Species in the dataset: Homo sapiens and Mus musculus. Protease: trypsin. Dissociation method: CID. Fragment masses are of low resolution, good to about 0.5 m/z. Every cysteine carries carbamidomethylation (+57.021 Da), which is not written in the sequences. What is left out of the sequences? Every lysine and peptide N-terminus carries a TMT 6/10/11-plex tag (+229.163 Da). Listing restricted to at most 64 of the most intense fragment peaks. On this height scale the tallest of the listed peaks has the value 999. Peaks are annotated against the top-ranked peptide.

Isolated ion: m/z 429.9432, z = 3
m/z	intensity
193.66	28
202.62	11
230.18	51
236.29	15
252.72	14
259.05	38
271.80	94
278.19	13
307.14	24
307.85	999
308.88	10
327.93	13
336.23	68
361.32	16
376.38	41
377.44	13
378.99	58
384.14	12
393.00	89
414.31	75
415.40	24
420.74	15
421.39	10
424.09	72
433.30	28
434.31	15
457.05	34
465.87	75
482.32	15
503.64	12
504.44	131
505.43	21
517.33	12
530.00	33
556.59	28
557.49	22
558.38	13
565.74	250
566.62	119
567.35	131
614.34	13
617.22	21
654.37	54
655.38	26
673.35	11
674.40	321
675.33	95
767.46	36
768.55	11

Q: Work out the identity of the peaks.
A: 376.38 (y1 +K), 433.30 (y2 +G), 504.44 (y3 +A), 674.40 (y5 +GL), 193.66 (b1++ +R), 307.85 (b3++ +ID), 336.23 (b4++ +G), 393.00 (b5++ +L), 457.05 (b7++ +AG), 424.09 (p-H2O+++), 377.44 (y1 isotope), 505.43 (y3 isotope), 675.33 (y5 isotope)

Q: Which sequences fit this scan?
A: RIDGLAGK
How sure: 0.99
Close rivals: -

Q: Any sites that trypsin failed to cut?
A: missed=1; after R1.

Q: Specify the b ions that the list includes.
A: b1, b3, b4, b5 and b7.